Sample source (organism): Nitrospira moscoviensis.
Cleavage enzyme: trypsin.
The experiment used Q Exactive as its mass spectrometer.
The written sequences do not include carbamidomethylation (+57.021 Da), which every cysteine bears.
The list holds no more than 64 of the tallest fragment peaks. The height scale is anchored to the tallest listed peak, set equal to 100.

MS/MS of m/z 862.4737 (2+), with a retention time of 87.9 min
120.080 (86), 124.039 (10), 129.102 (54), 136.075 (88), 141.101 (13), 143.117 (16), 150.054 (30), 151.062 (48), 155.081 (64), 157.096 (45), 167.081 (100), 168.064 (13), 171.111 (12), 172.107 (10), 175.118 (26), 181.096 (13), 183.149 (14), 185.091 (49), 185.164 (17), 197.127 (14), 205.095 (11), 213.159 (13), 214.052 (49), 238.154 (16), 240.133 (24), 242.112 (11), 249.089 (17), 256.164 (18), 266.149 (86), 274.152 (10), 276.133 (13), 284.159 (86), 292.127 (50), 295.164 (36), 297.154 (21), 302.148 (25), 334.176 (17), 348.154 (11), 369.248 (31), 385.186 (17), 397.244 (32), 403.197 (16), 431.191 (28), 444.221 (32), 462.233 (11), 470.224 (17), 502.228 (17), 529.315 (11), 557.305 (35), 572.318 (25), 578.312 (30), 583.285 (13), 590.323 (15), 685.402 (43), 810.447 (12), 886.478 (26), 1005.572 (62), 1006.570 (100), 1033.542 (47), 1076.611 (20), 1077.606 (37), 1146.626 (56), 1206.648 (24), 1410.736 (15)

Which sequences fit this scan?
#1 GLYQKPAGAFLPSVLY: 99%

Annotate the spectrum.
120.080 → F immonium
136.075 → Y immonium
143.117 → a(2)
171.111 → b(2)
266.149 → internal-PSV-H2O
276.133 → internal-GAF
284.159 → internal-PSV
295.164 → y(2)
297.154 → internal-PAGA
334.176 → b(3)
397.244 → internal-LPSV
444.221 → b(4)-H2O
462.233 → b(4)
557.305 → internal-PAGAFL
572.318 → b(5)-H2O
578.312 → y(5)
590.323 → b(5)
886.478 → b(9)
1033.542 → b(10)
1146.626 → b(11)

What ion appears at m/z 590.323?
At m/z 590.323 the ion is b(5), which denotes the first 5 residues (GLYQK), charge 1+.

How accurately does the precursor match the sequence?
The calculated m/z comes out at 862.4745, for an error of -1.0 ppm.